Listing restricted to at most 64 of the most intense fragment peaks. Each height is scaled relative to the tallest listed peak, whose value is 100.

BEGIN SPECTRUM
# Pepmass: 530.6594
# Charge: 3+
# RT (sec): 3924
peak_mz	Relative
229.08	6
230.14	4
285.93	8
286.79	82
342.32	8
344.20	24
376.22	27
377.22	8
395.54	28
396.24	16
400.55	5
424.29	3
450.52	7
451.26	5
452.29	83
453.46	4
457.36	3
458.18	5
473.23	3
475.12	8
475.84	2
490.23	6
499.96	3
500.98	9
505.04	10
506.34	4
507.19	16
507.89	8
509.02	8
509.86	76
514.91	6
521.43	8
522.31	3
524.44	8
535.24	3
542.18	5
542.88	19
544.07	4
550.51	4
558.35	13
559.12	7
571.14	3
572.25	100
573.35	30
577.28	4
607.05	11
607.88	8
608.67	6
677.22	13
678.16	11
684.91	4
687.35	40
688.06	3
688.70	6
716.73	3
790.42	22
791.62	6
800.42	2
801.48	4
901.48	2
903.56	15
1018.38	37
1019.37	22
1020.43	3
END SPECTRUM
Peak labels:
376.22  y1
475.12  y2
572.25  y3
286.79  y3++
687.35  y4
800.42  y5
473.23  b3
677.22  b5
790.42  b6
395.54  b6++
903.56  b7
452.29  b7++
1018.38  b8
509.86  b8++
558.35  b9++
500.98  b8-H2O++
344.20  a2 or y4++
377.22  y1 M+1
573.35  y3 M+1
1019.37  b8 M+1
Call: (+229.16)-AATGFLLDPVK(+229.16) - confident, 99%
Molecular formula: C69[13C]8H126N14[15N]2O19
Cleavages seen: 7 of 10
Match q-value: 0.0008
Protein: Plectin (PLEC, Q15149)
Neutral mass: 1588.956 Da
Specificity: one end was not made by the enzyme
Stretches of unproven order: A1-T3, G4-F5

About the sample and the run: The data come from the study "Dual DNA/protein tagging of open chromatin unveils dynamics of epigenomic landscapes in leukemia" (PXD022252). The sample comes from Homo sapiens. Biotin-labelled nuclear lysates enriched on streptavidin beads, on-bead LysC/trypsin digestion, TMT labelling, pooling, basic reversed-phase fractionation into 24 fractions; nanoLC on Accucore C18, Orbitrap Fusion with SPS-MS3 TMT quantification. Recorded for this sample: material: nuclear lysate; extract: streptavidin enrichment of biotin-tagged chromatin proteins. Enzyme used for proteolysis: trypsin. The measurements used LTQ Orbitrap as the mass spectrometer and CID for fragmentation. The fragment scans are low resolution (about ±0.5 m/z).